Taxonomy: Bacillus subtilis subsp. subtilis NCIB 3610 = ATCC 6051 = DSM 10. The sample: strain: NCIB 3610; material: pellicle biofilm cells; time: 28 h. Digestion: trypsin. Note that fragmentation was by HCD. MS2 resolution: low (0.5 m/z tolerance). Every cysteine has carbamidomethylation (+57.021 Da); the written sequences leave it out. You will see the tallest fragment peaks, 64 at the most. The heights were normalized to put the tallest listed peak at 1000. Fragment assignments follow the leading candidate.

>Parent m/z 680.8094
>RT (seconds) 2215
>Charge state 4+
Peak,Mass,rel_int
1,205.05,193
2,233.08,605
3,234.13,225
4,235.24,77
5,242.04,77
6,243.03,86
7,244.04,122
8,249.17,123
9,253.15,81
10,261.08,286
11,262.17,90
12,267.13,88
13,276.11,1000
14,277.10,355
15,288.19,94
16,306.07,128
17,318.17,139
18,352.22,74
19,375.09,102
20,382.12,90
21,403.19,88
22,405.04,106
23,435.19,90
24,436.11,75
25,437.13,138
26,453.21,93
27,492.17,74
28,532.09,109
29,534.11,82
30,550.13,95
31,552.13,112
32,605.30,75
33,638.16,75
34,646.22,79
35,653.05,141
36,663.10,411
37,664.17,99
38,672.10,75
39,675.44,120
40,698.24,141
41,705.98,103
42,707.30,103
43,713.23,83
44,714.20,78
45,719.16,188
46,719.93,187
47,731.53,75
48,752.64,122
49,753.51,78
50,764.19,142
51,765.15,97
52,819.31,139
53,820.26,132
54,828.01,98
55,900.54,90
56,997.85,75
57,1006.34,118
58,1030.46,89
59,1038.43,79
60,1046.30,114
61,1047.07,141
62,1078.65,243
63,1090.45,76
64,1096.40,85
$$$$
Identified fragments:
mz,ion
233.08,a2
243.03,b2-H2O
261.08,b2
276.11,y2
318.17,b3
653.05,y17³⁺ or b17³⁺
663.10,b6
664.17,b6 isotope
672.10,b18³⁺
707.30,y6
719.16,y19³⁺
764.19,y7 or b7
828.01,y14²⁺
1006.34,y9
1038.43,a10
Best hit: IFGFTPTNGMHNIHM(+15.99)NQGNAMDTR
Est. probability: 0.50
Other candidates: IFGFTPTNGM(+15.99)HNIHMNQGNAMDTR, probability 0.45
Protein: Uncharacterized protein YukJ (yukJ, C0SPB1)
Organism: Bacillus subtilis
Precursor neutral mass: 2719.208 Da